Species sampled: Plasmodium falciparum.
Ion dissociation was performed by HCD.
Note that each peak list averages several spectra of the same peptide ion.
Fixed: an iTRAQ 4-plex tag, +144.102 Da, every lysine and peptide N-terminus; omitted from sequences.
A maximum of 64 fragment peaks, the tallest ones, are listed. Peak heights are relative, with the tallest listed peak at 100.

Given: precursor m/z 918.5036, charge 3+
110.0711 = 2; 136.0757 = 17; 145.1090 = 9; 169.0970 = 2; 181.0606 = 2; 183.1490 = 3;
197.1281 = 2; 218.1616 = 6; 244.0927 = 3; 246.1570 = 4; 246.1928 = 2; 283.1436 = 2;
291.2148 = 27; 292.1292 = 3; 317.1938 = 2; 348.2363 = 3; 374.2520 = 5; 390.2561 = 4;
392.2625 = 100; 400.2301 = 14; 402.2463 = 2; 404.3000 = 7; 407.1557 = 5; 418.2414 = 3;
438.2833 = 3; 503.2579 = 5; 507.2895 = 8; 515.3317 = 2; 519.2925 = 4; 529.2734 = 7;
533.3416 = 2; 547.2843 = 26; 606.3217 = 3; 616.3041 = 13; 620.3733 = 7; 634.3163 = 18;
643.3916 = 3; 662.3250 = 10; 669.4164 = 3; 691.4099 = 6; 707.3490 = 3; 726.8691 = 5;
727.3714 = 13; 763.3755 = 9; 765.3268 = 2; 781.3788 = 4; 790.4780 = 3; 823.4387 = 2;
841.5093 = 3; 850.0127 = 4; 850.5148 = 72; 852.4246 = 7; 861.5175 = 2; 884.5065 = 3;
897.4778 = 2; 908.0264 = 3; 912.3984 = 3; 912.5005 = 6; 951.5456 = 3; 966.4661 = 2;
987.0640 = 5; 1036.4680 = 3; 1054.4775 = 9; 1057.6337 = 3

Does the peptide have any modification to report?
No, none.

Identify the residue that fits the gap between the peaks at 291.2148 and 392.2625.
Observed 101.0477, residue mass 101.0477, matched to threonine (T).

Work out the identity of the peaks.
| m/z | ion |
|---|---|
| 136.0757 | imm Y |
| 145.1090 | whole tag |
| 197.1281 | int. PV |
| 218.1616 | a1 |
| 246.1570 | b1 |
| 291.2148 | y1 |
| 317.1938 | b2 |
| 374.2520 | y2-H2O |
| 392.2625 | y2 |
| 400.2301 | b3-H2O |
| 418.2414 | b3 |
| 507.2895 | y3 |
| 519.2925 | a4 |
| 529.2734 | b4-H2O |
| 547.2843 | b4 |
| 606.3217 | a5 |
| 616.3041 | b5-H2O |
| 620.3733 | y4 |
| 634.3163 | b5 |
| 643.3916 | int. PILYR |
| 691.4099 | y5 |
| 763.3755 | b6-H2O |
| 781.3788 | b6 |
| 790.4780 | y6 |
| 841.5093 | y14-H2O++ |
| 850.5148 | y14++ |
| 852.4246 | b7 |
| 861.5175 | y7 |
| 908.0264 | y15++ |
| 912.5005 | p-H2O+++ |
| 951.5456 | y16++ |
| 987.0640 | y17++ |
| 1036.4680 | b9-H2O |
| 1054.4775 | b9 |
| 1057.6337 | y9 |

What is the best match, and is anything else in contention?
TATESFASDPILYRPVAVALDTK (99%)

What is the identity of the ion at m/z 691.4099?
The ion observed at m/z 691.4099 is y5. It represents the last 5 residues (ALDTK), charge 1+.